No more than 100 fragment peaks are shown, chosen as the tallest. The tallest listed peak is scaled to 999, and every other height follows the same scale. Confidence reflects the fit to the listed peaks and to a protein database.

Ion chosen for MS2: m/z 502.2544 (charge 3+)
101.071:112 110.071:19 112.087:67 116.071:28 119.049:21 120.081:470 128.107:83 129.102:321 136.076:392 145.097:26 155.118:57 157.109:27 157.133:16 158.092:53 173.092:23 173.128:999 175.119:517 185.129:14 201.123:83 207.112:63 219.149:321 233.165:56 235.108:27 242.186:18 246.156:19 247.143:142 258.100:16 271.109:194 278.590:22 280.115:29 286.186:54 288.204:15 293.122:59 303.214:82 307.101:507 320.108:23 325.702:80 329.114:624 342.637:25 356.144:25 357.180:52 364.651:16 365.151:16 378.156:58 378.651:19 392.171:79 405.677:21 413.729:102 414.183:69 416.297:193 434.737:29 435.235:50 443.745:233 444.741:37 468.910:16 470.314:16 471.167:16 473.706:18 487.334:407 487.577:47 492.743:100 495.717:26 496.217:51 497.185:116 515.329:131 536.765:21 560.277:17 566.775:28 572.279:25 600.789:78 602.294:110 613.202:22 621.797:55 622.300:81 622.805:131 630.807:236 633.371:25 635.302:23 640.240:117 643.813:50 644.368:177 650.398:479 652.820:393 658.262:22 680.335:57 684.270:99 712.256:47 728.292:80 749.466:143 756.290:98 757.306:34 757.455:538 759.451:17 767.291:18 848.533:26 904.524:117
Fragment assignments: 175.119 y1 +R | 303.214 y2 +K | 416.297 y3 +L | 487.334 y4 +A | 650.398 y5 +Y | 325.702 y5^2 | 749.466 y6 +V | 848.533 y7 +V | 566.775 y9^2 +MD[+37.9469] | 602.294 y10^2 +A | 652.820 y11^2 +T | 201.123 b2 +TV | 756.290 b7 | 157.109 y1-18 | 158.092 y1-17 | 286.186 y2-17 | 633.371 y5-17 | 492.743 y8-17^2 | 643.813 y11-18^2 | 173.128 a2 | 728.292 a7 | 112.087 Imm-R-17 | 136.076 Imm-Y
Peptide: TVTAMDVVYALKR and a calcium ion in place of two protons (+37.947 Da), position not fixed by the fragments, 90%
From protein: Histone H4 (H4C1, P62805); Species: Homo sapiens; Neutral mass: 1503.741 Da

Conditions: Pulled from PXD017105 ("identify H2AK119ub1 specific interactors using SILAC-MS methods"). The biological source of the sample is Homo sapiens. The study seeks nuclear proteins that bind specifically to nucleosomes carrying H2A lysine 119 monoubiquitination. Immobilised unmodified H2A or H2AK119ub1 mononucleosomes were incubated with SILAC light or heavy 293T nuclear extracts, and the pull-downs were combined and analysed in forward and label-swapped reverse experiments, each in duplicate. Sample details: strain: HEK293T; material: nuclear extract pull-down; extract: mononucleosome pull-down, in-gel digest; bait: H2AK119ub1 mononucleosome and unmodified H2A mononucleosome mixed. Proteolysis: trypsin. Spectra were acquired by HCD fragmentation; the instrument was Q Exactive.